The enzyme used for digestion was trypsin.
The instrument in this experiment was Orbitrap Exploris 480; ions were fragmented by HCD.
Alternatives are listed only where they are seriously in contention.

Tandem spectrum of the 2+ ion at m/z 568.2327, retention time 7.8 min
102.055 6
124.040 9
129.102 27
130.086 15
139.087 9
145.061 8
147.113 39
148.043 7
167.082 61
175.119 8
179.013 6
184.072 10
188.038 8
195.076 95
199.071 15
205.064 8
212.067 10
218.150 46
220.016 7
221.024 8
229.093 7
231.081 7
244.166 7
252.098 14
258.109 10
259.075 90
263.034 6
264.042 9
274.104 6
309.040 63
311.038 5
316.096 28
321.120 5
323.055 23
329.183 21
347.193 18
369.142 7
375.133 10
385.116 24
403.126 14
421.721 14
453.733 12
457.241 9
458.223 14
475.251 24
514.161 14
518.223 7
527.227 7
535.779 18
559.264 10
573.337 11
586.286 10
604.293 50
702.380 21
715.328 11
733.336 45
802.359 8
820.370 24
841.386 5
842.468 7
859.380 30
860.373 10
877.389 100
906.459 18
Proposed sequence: [-17.0265]-QM[+15.9949]GSEEQEAK (confident)
Elemental formula: C44H70N12O21S | Error: +0.8 ppm | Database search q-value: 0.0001 | Neutral mass: 1134.451 Da | Residues whose order the peaks leave open: Q1-M2
Peak annotations:
147.11: y1
218.15: y2
347.19: y3
475.25: y4
604.29: y5
733.34: y6
820.37: y7
877.39: y8
259.08: b2
316.10: b3
403.13: b4
129.10: y1-H2O
130.09: y1-NH3
329.18: y3-H2O
457.24: y4-H2O
458.22: y4-NH3
586.29: y5-H2O
715.33: y6-H2O
802.36: y7-H2O
859.38: y8-H2O
195.08: b2-CH4SO
252.10: b3-CH4SO
385.12: b4-H2O
514.16: b5-H2O
231.08: a2
375.13: a4
145.06: internal GS
205.06: internal M[+15.9949]G
258.11: internal EQ
274.10: internal GSE
102.06: E immonium